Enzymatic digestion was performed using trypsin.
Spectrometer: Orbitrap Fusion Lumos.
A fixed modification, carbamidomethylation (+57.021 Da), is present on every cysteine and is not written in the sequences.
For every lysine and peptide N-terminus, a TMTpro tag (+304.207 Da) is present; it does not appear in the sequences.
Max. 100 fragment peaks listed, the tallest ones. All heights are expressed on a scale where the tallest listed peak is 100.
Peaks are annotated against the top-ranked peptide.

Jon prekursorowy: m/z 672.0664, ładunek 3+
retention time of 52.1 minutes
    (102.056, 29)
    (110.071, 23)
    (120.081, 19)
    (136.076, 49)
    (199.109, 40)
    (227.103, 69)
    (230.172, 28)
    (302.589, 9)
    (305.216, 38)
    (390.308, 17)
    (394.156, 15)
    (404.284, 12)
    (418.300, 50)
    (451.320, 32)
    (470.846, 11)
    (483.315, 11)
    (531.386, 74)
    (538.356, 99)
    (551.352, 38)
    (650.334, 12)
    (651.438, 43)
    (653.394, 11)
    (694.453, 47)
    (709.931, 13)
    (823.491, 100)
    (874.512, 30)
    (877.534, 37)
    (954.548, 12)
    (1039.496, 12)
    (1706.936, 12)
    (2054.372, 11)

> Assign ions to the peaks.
{"y1+ +K": 451.32, "y2+ +S": 538.36, "y3+ +I": 651.44, "y5+ +PE": 877.53, "b1+ +L": 418.30, "b2+ +L": 531.39, "b3+ +Y": 694.45, "b4+ +E": 823.49, "a1+": 390.31, "int PE-CO": 199.11, "int PE": 227.10, "immonium E": 102.06, "immonium Y": 136.08, "cleaved tag": 305.22}

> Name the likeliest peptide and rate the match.
LLYELSNPEISK (very strong, 99%)

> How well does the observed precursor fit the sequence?
The m/z should be 672.0621 in theory, so the error is +6.5 ppm.